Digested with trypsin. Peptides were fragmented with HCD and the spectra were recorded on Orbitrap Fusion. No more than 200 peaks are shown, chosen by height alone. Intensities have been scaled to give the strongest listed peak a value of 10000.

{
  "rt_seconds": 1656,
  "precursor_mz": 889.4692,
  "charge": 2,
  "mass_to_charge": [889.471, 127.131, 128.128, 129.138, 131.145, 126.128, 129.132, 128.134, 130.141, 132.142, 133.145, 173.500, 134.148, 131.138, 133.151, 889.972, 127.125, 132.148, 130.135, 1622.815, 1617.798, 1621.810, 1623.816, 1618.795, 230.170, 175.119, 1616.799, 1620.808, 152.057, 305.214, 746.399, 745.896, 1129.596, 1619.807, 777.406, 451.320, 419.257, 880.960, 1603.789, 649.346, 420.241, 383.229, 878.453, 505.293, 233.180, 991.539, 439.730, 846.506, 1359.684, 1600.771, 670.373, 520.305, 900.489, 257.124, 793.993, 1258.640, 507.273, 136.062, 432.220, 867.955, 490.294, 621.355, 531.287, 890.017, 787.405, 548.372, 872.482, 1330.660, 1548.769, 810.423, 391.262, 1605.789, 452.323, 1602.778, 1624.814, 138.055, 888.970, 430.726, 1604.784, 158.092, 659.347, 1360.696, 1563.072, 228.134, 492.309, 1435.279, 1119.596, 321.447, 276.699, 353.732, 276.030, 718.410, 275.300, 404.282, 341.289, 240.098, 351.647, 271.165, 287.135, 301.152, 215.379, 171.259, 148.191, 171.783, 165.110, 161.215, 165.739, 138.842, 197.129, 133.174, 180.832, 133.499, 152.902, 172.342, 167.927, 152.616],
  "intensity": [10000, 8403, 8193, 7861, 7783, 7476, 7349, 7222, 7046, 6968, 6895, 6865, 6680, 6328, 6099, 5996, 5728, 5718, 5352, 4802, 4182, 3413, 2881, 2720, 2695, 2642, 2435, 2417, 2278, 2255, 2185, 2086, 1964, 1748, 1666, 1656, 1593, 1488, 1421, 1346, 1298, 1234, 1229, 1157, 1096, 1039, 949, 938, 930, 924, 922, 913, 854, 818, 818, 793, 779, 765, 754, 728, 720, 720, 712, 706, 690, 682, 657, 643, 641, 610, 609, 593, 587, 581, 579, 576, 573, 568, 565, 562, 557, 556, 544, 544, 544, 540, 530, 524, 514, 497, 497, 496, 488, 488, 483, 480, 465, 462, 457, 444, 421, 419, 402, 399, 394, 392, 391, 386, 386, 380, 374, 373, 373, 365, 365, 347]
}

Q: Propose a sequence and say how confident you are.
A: [+304.2071]-NTEQTLQQVQER
Certainty: high

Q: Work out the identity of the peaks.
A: 126.128 reporter ion, 127.125 reporter ion, 127.131 reporter ion, 128.128 reporter ion, 128.134 reporter ion, 129.132 reporter ion, 129.138 reporter ion, 130.135 reporter ion, 130.141 reporter ion, 131.138 reporter ion, 131.145 reporter ion, 132.142 reporter ion, 132.148 reporter ion, 133.145 reporter ion, 133.151 reporter ion, 134.148 reporter ion, 158.092 y1-NH3, 175.119 y1, 287.135 y2-NH3, 305.214 intact tag, 391.262 a1, 419.257 b1, 432.220 y3, 492.309 a2, 520.305 b2, 531.287 y4, 621.355 a3, 649.346 b3, 659.347 y5, 777.406 b4, 787.405 y6, 878.453 b5, 880.960 prec-NH3++, 889.471 prec++, 889.972 prec++ M+1, 900.489 y7, 991.539 b6, 1119.596 b7, 1129.596 y9, 1258.640 y10, 1359.684 y11, 1360.696 y11 M+1

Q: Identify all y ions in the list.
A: y1, y3, y4, y5, y6, y7, y9, y10 and y11.

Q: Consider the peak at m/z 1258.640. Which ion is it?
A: Peak at m/z 1258.640, assigned y10: the last 10 residues (EQTLQQVQER), charge 1+.

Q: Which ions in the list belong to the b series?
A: b1, b2, b3, b4, b5, b6 and b7.